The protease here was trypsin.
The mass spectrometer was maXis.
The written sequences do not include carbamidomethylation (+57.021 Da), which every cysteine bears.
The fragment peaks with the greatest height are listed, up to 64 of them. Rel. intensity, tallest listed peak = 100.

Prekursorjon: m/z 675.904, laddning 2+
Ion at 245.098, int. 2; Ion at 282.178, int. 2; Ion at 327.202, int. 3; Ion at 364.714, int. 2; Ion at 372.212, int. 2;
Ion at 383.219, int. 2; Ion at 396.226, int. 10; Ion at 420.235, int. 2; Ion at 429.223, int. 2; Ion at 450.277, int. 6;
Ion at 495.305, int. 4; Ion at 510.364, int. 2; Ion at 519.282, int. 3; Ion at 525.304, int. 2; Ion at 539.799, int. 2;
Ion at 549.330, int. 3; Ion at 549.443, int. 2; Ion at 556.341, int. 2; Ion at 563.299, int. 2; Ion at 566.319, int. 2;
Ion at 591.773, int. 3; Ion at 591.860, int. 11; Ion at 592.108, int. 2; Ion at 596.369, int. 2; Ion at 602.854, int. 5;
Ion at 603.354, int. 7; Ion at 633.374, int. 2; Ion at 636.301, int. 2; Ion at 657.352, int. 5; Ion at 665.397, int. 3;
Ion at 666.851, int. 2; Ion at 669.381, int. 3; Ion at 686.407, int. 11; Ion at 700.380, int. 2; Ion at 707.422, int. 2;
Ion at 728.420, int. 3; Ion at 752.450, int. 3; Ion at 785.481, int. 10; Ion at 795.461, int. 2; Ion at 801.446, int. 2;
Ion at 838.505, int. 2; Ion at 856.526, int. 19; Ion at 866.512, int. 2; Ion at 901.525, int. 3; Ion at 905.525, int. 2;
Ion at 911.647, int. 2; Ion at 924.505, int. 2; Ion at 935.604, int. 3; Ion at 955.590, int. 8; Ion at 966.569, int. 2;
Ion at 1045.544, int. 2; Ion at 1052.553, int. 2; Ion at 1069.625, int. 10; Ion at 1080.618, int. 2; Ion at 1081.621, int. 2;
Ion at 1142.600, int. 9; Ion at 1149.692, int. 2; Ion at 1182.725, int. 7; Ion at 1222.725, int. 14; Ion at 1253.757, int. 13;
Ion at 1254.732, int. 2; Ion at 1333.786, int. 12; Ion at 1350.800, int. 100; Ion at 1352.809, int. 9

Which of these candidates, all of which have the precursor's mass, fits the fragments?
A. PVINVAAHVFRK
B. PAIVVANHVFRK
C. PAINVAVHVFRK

Answer C: PAINVAVHVFRK.

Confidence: secure, 99%
Assignments: 1350.800 -> prec | 856.526 -> y7 | 1253.757 -> y11 | 591.860 -> y10(2+) | 686.407 -> y5 | 785.481 -> y6 | 1069.625 -> y9 | 396.226 -> b4 | 955.590 -> y8 | 1182.725 -> y10 | 603.354 -> b11(2+)+i | 450.277 -> y3 | 602.854 -> b11(2+) | 669.381 -> y5-17 | 665.397 -> b7 | 327.202 -> internal INV | 901.525 -> b9 | 282.178 -> b3 | 566.319 -> b6